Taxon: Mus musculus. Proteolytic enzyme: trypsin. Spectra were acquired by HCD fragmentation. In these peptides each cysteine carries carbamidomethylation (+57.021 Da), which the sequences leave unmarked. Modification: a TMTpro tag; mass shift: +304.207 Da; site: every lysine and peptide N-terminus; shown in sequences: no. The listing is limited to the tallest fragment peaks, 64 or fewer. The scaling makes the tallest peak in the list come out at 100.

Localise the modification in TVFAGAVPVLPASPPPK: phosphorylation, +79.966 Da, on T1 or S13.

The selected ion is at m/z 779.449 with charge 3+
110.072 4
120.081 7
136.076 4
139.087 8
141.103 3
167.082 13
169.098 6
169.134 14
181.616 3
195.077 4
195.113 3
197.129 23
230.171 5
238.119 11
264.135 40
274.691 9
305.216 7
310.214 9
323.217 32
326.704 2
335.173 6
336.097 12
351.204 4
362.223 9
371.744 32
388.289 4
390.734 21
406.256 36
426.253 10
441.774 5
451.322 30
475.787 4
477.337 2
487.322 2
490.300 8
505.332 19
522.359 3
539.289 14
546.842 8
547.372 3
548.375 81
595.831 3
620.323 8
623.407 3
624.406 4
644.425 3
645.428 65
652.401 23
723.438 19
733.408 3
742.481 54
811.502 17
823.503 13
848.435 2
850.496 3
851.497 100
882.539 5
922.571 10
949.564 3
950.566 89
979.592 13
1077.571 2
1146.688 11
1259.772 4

The observation of b3 at 652.401, b6 at 851.497 and b7 at 950.566 is consistent with S13 and inconsistent with T1. The peptide is TVFAGAVPVLPAS(+79.97)PPPK; the site is S13.

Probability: 0.99
Ions assigned: 120.081 imm(F) | 141.103 PA-CO internal | 169.098 PA internal | 169.134 VP-CO internal | 195.113 PP internal | 197.129 VP internal | 274.691 y2 2+ | 305.216 cleaved tag | 310.214 PVL internal | 323.217 y3 2+ | 336.097 PAS(+79.97) internal | 371.744 y4 2+ | 441.774 y6-H3PO4 2+ | 451.322 y1 | 477.337 a2 | 487.322 b2-H2O | 490.300 y7-H3PO4 2+ | 505.332 b2 | 539.289 y7 2+ | 546.842 y8-H3PO4 2+ | 548.375 y2 | 595.831 y8 2+ | 624.406 a3 | 645.428 y3 | 652.401 b3 | 723.438 b4 | 742.481 y4 | 811.502 y5-H3PO4 | 823.503 a6 | 851.497 b6 | 882.539 y6-H3PO4 | 922.571 a7 | 950.566 b7 | 979.592 y7-H3PO4 | 1077.571 y7 | 1146.688 b9 | 1259.772 b10